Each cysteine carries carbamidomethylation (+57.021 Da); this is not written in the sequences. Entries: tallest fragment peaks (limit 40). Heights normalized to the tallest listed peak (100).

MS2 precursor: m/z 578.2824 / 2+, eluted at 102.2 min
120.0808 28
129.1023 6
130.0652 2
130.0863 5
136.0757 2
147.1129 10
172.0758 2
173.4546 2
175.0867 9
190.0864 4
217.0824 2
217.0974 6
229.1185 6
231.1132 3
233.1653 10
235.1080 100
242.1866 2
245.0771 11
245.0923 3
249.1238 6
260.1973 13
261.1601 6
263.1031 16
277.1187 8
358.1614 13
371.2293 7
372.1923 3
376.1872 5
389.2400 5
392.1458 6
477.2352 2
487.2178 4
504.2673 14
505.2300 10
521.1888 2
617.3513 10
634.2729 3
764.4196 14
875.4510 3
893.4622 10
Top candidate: DFEFIDEIK (very strong)
Mods: none | Molecular formula: C54H78N10O18 | Calculated mass: 1154.5496 Da | Error: +0.6 ppm | Intensity explained: 88% | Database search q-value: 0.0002 | Species: Fusobacterium nucleatum | Residues whose order the peaks leave open: D1-F2
Peak identities:
ion	m/z
y1 +K	147.1129
y2 +I	260.1973
y3 +E	389.2400
y4 +D	504.2673
y5 +I	617.3513
y6 +F	764.4196
y7 +E	893.4622
b2 +DF	263.1031
b3 +E	392.1458
y1-H2O	129.1023
y1-NH3	130.0863
y2-H2O	242.1866
y3-H2O	371.2293
y7-H2O	875.4510
b2-H2O	245.0923
a2	235.1080
int DE-CO	217.0824
int ID	229.1185
int FI-CO	233.1653
int DE	245.0771
int FE-CO	249.1238
int FI	261.1601
int FE	277.1187
int IDE	358.1614
int FID	376.1872
int EFID	505.2300
immonium F	120.0808

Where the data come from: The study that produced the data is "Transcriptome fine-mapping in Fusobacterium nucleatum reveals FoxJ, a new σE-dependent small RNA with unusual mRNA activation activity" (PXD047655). Sample from Fusobacterium nucleatum subsp. nucleatum ATCC 23726. The digesting enzyme was trypsin. The mass spectrometer used was Orbitrap Fusion, with HCD as the fragmentation method.